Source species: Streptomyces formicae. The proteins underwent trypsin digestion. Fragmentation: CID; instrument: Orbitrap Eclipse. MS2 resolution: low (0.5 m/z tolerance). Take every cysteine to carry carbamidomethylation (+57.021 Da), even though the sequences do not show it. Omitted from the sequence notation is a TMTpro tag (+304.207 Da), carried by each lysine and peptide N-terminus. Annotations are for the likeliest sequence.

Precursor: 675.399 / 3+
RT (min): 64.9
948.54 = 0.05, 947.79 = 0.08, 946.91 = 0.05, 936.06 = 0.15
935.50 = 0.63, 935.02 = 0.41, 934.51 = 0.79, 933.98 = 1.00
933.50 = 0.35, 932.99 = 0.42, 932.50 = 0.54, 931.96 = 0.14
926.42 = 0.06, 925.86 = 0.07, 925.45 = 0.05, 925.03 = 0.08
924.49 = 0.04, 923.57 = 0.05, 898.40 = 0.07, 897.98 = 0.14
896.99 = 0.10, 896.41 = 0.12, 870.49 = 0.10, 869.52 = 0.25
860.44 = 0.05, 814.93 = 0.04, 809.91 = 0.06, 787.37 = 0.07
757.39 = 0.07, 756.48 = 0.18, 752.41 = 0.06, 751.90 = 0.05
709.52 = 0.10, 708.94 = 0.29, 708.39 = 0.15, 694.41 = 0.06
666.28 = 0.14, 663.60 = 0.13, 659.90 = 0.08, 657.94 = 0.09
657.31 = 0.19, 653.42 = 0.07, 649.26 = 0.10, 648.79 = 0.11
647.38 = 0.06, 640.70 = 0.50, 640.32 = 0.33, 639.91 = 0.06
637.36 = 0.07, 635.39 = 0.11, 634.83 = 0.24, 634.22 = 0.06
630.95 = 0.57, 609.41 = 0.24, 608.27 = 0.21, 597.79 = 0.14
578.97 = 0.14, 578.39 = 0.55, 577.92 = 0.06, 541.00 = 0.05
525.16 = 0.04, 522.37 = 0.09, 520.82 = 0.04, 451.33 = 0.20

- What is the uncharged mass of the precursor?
  Multiplying (m/z − 1.00728) by 3 gives a neutral mass of 2023.175 Da.

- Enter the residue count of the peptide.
  10 residues.

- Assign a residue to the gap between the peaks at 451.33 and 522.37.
  Observed 71.04, residue mass 71.04, matched to alanine (A).

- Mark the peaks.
  451.33 is y1; 520.82 is b4++; 522.37 is y2; 578.39 is b5++; 608.27 is b3; 609.41 is y3; 634.83 is b6++; 708.39 is b7++; 751.90 is b8++; 756.48 is y4; 757.39 is y4 13C; 869.52 is y5; 870.49 is y5 13C

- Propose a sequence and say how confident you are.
  TSDKDIFSAK (confidence 99%)

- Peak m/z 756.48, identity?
  Identity of m/z 756.48: y4 - the last 4 residues (FSAK), charge 1+.